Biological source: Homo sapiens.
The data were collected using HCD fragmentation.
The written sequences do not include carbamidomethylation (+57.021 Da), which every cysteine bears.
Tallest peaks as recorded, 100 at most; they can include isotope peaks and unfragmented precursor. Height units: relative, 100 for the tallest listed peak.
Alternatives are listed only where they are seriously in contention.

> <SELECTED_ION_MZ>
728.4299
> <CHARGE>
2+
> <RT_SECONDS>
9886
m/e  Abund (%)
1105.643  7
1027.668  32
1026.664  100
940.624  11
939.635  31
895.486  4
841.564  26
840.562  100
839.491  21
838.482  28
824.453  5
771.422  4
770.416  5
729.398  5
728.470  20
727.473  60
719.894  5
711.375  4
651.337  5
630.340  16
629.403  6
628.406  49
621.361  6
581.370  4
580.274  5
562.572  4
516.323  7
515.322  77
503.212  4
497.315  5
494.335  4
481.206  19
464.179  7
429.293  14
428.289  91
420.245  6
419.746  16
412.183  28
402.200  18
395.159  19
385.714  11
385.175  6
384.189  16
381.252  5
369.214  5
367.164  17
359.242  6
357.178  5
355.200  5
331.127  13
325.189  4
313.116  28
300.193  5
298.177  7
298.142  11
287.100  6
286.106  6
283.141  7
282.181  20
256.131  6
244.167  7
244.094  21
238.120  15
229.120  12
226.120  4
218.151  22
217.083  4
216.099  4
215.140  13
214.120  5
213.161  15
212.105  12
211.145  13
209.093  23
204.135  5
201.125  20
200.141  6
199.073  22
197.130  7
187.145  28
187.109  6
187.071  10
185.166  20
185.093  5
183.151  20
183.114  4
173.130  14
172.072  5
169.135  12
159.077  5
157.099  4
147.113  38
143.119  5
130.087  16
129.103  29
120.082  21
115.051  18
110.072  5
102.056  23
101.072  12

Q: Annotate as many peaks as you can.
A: 147.113 [y(1) +K], 218.151 [y(2) +A], 428.289 [y(4) +PL], 515.322 [y(5) +S], 628.406 [y(6) +L], 840.562 [y(8) +LV], 939.635 [y(9) +V], 1026.664 [y(10) +S], 115.051 [b(2) +GG], 244.094 [b(3) +E], 331.127 [b(4) +S], 129.103 [y(1)-H2O], 130.087 [y(1)-NH3], 200.141 [y(2)-H2O], 201.125 [y(2)-NH3], 497.315 [y(5)-H2O], 313.116 [b(4)-H2O], 412.183 [b(5)-H2O], 711.375 [b(8)-H2O], 216.099 [a(3)], 157.099 [SP-CO internal], 159.077 [GE-CO internal], 183.151 [PL-CO internal], 185.093 [SP internal], 185.166 [VL-CO internal], 187.071 [GE internal], 187.109 [SV internal], 199.073 [ES-H2O internal], 211.145 [PL internal], 213.161 [VL internal], 217.083 [ES internal], 282.181 [PLA internal], 298.177 [LSP internal], 300.193 [SVL internal], 369.214 [SPLA internal], 102.056 [imm E], 429.293 [y(4) 13C], 516.323 [y(5) 13C], 841.564 [y(8) 13C], 1027.668 [y(10) 13C]

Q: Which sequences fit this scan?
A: GGESVSVLVLSPLAK
Probability: 99%